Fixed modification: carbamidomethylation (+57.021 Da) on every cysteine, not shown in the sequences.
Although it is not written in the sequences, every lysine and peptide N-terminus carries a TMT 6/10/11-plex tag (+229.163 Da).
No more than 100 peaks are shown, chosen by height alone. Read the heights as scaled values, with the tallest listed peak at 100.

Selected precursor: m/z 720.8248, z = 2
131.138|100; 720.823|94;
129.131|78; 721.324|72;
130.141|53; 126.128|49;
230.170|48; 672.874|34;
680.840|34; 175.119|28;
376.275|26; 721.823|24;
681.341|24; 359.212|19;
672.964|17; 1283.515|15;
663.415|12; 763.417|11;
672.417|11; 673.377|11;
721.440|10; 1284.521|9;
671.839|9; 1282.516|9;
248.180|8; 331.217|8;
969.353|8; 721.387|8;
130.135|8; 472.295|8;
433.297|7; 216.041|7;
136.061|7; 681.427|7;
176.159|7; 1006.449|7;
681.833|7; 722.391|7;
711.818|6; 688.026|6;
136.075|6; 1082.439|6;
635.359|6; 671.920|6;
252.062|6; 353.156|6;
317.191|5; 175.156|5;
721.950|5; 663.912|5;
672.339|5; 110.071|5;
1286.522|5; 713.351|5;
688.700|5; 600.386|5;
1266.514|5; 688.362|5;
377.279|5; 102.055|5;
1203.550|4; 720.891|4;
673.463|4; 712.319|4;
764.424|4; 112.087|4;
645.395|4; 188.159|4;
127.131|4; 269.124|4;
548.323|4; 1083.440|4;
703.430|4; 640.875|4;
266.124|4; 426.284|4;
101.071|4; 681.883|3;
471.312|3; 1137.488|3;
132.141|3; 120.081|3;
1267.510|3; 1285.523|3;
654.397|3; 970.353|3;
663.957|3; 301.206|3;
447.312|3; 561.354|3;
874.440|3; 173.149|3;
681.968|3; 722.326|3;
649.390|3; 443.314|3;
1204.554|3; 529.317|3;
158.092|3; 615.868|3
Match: EIYQY(ph)MER, probability 0.99
Molecular formula: C58[13C]4H95N13[15N]O21PS
Calculated monoisotopic mass: 1439.6359 Da
Precursor error: -0.6 ppm
Share of listed intensity explained: 61%
Protein match: Uncharacterized consrved protein, associated with phosphate permease (CA_C3094, Q97EL6)
Protein positions: 183-190
Peak assignments:
101.07: immonium Q
102.06: immonium E
112.09: immonium R-NH3
126.13: reporter ion
127.13: reporter ion
129.13: reporter ion
130.14: reporter ion
130.14: reporter ion
131.14: reporter ion
132.14: reporter ion isotope
136.08: immonium Y
158.09: y1-NH3
175.12: y1
216.04: immonium Y(ph)
230.17: intact tag
331.22: a1
359.21: b1
472.30: b2
635.36: b3
671.84: precursor-H3PO4^2
672.34: precursor-H3PO4^2 isotope
711.82: precursor-H2O^2
712.32: precursor-H2O^2 isotope
720.82: precursor^2
721.32: precursor^2 isotope
721.82: precursor^2 2nd isotope
722.33: precursor^2 3rd isotope
763.42: b4
764.42: b4 isotope
969.35: y6
970.35: y6 isotope
1006.45: b5
1082.44: y7
1083.44: y7 isotope
1137.49: b6

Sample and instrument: The sample originates from Clostridium acetobutylicum. Experimental condition: medium: P2 fermentation medium. The sample was digested using trypsin. MS2 spectra: HCD, acquired on Q Exactive.